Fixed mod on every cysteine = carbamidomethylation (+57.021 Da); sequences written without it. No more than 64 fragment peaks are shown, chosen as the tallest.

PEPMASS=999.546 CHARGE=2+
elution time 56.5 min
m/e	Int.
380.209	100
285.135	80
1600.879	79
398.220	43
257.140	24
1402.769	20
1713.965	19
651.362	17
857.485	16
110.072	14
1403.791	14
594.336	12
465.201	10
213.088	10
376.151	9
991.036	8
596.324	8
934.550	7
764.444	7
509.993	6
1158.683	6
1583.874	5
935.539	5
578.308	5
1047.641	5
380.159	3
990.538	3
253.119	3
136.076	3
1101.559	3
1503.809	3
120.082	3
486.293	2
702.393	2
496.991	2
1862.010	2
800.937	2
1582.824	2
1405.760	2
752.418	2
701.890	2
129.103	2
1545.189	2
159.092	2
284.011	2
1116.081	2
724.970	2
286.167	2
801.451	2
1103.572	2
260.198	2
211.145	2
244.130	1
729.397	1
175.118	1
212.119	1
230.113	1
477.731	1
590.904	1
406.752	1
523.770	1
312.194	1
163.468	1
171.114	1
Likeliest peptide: HFLPTPEELGLLGPPRPQ
How sure: 99%
Modified residues: none
Molecular formula: C93H144N24O25
Monoisotopic mass: 1997.0734 Da
Share of listed intensity explained: 82%
Cleavages seen: 10 of 17
Taxon: Homo sapiens
Order taken from the database: H1-F2, P6-E8, G10-L11, P14-R16, P17-Q18
Explained peaks: 110.072 is H immonium, 120.082 is F immonium, 171.114 is int(LG), 211.145 is int(LP), 244.130 is y2+, 257.140 is a2+, 285.135 is b2+, 312.194 is int(LPT), 380.209 is b3-H2O+, 398.220 is b3+, 523.770 is b9-H2O++, 578.308 is b5-H2O+, 594.336 is y5+, 596.324 is b5+, 651.362 is y6+, 701.890 is y13++, 702.393 is y13++ M+1, 752.418 is y14++, 764.444 is y7+, 800.937 is y15++, 857.485 is y16++, 934.550 is y9+, 990.538 is parent-H2O++, 991.036 is parent-NH3++, 1047.641 is y10+, 1103.572 is b10-H2O+, 1158.683 is y11-H2O+, 1402.769 is y13+, 1503.809 is y14+, 1583.874 is y15-NH3+, 1600.879 is y15+, 1713.965 is y16+

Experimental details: Sample origin: Homo sapiens. Precursor fragmentation: HCD.